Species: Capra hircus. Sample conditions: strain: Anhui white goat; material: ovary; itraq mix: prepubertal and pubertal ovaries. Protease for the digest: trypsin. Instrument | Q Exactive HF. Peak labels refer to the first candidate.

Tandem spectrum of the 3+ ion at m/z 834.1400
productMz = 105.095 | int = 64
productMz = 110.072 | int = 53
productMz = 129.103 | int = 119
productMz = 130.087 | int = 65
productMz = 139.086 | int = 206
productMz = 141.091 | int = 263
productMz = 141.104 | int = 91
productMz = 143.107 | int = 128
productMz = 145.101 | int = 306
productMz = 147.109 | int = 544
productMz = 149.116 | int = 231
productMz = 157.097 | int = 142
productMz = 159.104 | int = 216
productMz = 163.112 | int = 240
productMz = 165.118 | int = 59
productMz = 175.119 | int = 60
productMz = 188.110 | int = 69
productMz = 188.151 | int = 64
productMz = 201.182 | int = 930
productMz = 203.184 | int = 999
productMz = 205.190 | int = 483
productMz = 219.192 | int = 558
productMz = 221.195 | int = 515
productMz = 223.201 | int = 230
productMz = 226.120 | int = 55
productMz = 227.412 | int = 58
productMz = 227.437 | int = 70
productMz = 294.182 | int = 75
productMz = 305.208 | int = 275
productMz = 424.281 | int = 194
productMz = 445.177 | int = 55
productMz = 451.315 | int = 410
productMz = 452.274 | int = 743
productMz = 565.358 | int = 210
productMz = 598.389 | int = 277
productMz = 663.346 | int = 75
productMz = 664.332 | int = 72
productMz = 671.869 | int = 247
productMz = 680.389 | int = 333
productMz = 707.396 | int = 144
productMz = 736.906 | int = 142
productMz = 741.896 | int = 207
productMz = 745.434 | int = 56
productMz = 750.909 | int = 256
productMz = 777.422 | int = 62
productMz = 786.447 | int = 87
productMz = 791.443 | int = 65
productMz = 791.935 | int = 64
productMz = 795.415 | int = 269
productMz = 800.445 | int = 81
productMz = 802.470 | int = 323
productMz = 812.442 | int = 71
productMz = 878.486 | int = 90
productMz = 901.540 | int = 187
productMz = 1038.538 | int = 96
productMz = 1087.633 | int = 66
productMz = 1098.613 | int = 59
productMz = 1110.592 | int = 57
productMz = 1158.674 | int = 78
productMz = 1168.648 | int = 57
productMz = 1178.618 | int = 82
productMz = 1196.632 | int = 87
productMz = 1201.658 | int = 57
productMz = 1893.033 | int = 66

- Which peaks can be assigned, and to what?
  451.315: y1
598.389: y2
802.470: y4
901.540: y5
1087.633: y7
1158.674: y8
452.274: b1
565.358: b2
680.389: b3
795.415: b4
671.869: b6²⁺
707.396: b7²⁺
750.909: b8²⁺
800.445: b9²⁺
878.486: b11²⁺
741.896: b8-H2O²⁺
791.443: b9-H2O²⁺
791.935: b9-NH3²⁺
424.281: a1
305.208: intact tag

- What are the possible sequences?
  (itraq8)-FIN(deam)DK(itraq8)DASVVGFFK(itraq8)
Reliability: confident
Lower-ranked matches: none